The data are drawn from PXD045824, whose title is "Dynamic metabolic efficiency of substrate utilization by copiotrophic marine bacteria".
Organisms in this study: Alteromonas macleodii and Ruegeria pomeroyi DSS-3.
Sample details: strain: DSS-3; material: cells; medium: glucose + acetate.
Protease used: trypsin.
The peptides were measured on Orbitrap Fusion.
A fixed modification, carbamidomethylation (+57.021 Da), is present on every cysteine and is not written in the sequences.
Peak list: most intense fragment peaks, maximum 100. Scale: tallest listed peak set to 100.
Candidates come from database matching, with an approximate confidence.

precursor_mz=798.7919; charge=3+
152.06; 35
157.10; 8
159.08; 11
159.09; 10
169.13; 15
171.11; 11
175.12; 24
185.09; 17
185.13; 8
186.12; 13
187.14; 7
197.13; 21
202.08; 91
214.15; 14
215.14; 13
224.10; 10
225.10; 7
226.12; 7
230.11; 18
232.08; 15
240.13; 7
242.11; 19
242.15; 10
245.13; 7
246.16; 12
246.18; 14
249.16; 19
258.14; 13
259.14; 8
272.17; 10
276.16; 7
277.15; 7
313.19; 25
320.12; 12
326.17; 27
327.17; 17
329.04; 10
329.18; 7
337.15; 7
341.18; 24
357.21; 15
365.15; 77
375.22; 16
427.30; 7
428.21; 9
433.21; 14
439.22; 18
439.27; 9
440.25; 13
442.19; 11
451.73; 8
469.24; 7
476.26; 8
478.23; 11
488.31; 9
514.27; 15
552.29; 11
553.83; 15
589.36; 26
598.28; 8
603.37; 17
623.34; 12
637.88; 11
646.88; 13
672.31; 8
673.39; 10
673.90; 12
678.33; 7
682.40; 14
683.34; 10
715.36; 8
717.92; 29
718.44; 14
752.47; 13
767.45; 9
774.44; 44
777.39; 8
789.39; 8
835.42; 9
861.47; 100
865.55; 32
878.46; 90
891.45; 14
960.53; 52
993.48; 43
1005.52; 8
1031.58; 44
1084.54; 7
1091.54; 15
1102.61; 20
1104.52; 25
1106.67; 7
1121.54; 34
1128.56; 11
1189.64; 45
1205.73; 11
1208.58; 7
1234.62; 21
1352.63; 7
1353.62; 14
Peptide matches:
1. IGKKPVELPSGVSAAVSGQTIEVK (0.99)
Modified residues: none | Molecular formula: C106H184N28O34 | Theoretical neutral mass: 2393.3530 Da | Backbone bonds with an ion: 15 of 23
Fragment matches: 171.11 is b2 | 214.15 is b4²⁺ | 224.10 is internal-PSG-H2O | 230.11 is internal-SAA | 240.13 is internal-VSA-H2O | 242.11 is internal-PSG | 242.15 is internal-AAV | 246.18 is y2 | 258.14 is internal-VSA | 326.17 is internal-PVE | 329.18 is internal-VSAA | 341.18 is internal-PSGV | 357.21 is y3-H2O | 375.22 is y3 | 427.30 is b4 | 428.21 is internal-PSGVS | 488.31 is y4 | 553.83 is b11²⁺ | 589.36 is y5 | 603.37 is b12²⁺ | 623.34 is internal-PVELPS | 637.88 is b13-H2O²⁺ | 646.88 is b13²⁺ | 673.39 is b14-H2O²⁺ | 673.90 is b14-NH3²⁺ | 682.40 is b14²⁺ | 717.92 is b15²⁺ | 752.47 is b7 | 767.45 is b16²⁺ | 774.44 is y7 | 861.47 is y8 | 865.55 is b8 | 960.53 is y9 | 1031.58 is y10 | 1102.61 is y11 | 1189.64 is y12 | 1205.73 is b12